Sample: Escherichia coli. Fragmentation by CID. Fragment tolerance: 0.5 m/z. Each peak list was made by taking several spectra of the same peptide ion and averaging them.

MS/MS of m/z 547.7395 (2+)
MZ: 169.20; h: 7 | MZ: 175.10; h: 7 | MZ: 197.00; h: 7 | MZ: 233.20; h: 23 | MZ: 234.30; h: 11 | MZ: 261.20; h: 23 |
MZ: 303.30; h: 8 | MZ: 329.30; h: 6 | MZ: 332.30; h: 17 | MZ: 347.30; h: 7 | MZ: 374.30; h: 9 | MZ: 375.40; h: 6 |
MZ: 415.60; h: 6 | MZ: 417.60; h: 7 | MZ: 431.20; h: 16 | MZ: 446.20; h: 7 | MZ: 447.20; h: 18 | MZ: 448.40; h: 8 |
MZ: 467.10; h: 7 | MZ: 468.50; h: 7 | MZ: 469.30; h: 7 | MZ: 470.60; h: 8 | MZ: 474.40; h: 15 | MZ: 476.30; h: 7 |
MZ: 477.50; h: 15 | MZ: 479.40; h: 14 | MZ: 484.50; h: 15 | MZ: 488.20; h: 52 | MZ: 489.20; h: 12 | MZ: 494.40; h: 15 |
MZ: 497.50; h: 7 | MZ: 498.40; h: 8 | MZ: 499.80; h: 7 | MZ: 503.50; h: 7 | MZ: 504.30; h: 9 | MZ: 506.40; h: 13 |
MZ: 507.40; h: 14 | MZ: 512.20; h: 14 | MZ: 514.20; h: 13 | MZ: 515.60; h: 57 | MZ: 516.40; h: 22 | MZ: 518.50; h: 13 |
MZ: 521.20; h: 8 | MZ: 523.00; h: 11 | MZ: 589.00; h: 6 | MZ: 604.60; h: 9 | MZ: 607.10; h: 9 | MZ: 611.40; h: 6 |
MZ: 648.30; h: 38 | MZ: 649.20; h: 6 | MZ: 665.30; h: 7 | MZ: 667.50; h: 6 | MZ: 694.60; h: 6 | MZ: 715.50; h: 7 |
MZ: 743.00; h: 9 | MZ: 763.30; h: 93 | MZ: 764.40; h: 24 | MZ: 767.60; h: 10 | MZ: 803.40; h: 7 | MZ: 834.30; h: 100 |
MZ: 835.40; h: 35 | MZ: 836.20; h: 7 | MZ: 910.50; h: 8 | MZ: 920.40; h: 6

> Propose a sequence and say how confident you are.
M[Oxidation]LADC[Carbamidomethyl]GGAQR
Chance of being right: 99%

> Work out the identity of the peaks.
175.10 [y1], 233.20 [a2], 261.20 [b2], 303.30 [y2], 332.30 [b3], 374.30 [y3], 431.20 [y4], 447.20 [b4], 474.40 [y9^2+], 488.20 [y5], 489.20 [y5 isotope], 607.10 [b5], 648.30 [y6], 649.20 [y6 isotope], 763.30 [y7], 764.40 [y7 isotope], 834.30 [y8], 835.40 [y8 isotope], 920.40 [b9]

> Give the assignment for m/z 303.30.
Ion: y2. m/z: 303.30. Corresponds to the last 2 residues (QR), charge 1+.

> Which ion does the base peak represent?
That's y8 at m/z 834.30, in other words the last 8 residues (ADCGGAQR), charge 1+.

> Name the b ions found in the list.
b2, b3, b4, b5 and b9.

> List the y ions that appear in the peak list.
y1, y2, y3, y4, y5, y6, y7, y8 and y9.